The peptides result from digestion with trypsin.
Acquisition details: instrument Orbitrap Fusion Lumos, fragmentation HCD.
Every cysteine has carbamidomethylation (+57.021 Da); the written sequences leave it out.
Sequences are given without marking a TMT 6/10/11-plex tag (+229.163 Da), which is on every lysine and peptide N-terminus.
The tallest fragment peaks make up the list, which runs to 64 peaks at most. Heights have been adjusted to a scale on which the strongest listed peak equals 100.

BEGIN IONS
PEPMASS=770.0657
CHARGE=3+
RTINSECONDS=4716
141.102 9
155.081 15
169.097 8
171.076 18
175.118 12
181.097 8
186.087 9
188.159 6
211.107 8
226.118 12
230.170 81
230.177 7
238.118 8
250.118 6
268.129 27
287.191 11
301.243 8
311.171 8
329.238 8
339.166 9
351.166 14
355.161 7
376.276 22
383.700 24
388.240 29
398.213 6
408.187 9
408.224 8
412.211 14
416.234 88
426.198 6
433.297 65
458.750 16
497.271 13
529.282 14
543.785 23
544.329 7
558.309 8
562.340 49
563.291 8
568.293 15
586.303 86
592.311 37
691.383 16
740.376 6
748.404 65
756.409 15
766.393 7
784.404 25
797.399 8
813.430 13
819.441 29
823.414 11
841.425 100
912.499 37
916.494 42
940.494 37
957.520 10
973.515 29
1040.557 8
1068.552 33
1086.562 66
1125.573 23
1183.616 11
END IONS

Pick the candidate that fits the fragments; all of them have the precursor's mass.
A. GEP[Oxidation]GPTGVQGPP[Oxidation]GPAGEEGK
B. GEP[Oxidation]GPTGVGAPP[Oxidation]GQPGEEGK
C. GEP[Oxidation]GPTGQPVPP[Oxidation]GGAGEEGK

Answer: A, GEP[Oxidation]GPTGVQGPP[Oxidation]GPAGEEGK. Per candidate, the matched b and y ions number 22 for A, 15 for B and 13 for C.

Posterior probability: 90%
Peak identities: 141.10 [PA-CO internal], 155.08 [GP internal], 169.10 [PA internal], 171.08 [P[Oxidation]G internal], 186.09 [QG internal], 211.11 [PP[Oxidation] internal], 226.12 [GPA internal], 230.17 [tag ion], 268.13 [P[Oxidation]GP internal], 287.19 [b1], 339.17 [P[Oxidation]GPA internal], 355.16 [PAGE internal], 376.28 [y1], 388.24 [a2], 416.23 [b2], 426.20 [P[Oxidation]GPTG internal], 433.30 [y2], 458.75 [y7++], 529.28 [b3], 543.79 [y9++], 544.33 [y3-H2O], 558.31 [a4], 562.34 [y3], 568.29 [b4-H2O], 586.30 [b4], 592.31 [y10++], 691.38 [y4], 748.40 [y5], 756.41 [a6], 766.39 [b6-H2O], 784.40 [b6], 813.43 [a7], 819.44 [y6], 823.41 [b7-H2O], 841.43 [b7], 912.50 [a8], 916.49 [y7], 940.49 [b8], 973.52 [y8], 1040.56 [a9], 1068.55 [b9], 1086.56 [y9], 1125.57 [b10], 1183.62 [y10]